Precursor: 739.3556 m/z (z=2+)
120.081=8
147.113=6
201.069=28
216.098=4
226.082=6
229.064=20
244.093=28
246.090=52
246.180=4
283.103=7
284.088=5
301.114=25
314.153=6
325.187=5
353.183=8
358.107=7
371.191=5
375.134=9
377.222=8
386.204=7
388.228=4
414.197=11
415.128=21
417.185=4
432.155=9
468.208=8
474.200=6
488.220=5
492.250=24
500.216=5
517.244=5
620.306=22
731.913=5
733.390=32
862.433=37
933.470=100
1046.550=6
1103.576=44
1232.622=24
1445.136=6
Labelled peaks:
- 933.470: y8
- 246.090: b2
- 1103.576: y10
- 862.433: y7
- 733.390: y6
- 244.093: NE internal
- 301.114: NEG internal
- 1232.622: y11
- 492.250: y4
- 620.306: y5
- 415.128: b4-NH3
- 229.064: b2-NH3
- 414.197: NEGL internal
- 432.155: b4
- 375.134: b3
- 377.222: y3
- 353.183: EIQ-H2O internal
- 283.103: NEG-H2O internal
- 358.107: b3-NH3
- 474.200: QDMV internal
- 147.113: y1
- 226.082: NE-H2O internal
- 1046.550: y9
- 371.191: EIQ internal
- 488.220: IQDM internal
- 246.180: y2
- 216.098: NE-CO internal
Potential peptides:
1. MNEGLAEIQDMVK	very high, 99%
Precursor mass error: +0.9 ppm | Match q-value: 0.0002 | Precursor neutral mass: 1476.697 Da | Stretches of unproven order: M1-N2

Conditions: The sample was taken from Candidatus Thiodictyon syntrophicum str. Cad16. Cell pellets lysed in sodium deoxycholate, sonicated, digested with iST kit; nanoLC C18 column, Q Exactive DDA, label-free quantification with MaxQuant. Sample conditions: strain: Cad16T; genome: GCA_002813775.1; material: cells from in situ dialysis bag culture; medium: autotrophic Pfennig's medium II; setting: Lake Cadagno chemocline, in situ. enzyme=trypsin. The instrument was Q Exactive, and the fragmentation method was HCD.